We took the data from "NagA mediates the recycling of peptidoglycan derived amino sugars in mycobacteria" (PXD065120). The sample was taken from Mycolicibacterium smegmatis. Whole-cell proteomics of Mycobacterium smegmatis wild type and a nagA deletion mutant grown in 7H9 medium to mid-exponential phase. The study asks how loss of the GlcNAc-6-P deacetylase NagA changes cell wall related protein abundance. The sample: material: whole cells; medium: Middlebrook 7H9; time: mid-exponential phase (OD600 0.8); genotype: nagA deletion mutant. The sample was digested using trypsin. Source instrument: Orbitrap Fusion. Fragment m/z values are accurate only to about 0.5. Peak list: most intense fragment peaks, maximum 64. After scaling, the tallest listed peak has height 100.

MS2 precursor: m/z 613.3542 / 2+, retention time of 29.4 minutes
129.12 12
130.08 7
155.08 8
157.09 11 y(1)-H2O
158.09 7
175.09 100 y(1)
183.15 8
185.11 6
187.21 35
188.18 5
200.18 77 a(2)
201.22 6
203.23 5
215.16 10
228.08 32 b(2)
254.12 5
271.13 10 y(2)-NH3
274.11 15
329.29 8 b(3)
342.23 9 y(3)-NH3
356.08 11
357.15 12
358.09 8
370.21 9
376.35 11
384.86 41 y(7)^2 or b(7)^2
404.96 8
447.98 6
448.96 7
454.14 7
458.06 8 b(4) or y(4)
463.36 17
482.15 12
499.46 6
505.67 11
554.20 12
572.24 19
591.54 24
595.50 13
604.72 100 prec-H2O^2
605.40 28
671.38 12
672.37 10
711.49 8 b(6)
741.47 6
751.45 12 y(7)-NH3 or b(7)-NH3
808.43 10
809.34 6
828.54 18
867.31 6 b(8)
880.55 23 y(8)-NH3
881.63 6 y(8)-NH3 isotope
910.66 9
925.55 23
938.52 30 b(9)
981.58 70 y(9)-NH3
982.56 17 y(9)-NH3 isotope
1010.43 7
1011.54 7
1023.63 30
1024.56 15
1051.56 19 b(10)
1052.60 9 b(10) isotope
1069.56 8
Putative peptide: NLTERPGVALR
Est. probability: 0.99
Mods: none
Elemental formula: C52H92N18O16
Theoretical neutral mass: 1224.6939 Da
Cleavages seen: 6 of 10
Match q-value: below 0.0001
Protein: Peptidase S9, prolyl oligopeptidase (MSMEG_4633, A0R158)
Position in protein: 190-200
Organism: Mycolicibacterium smegmatis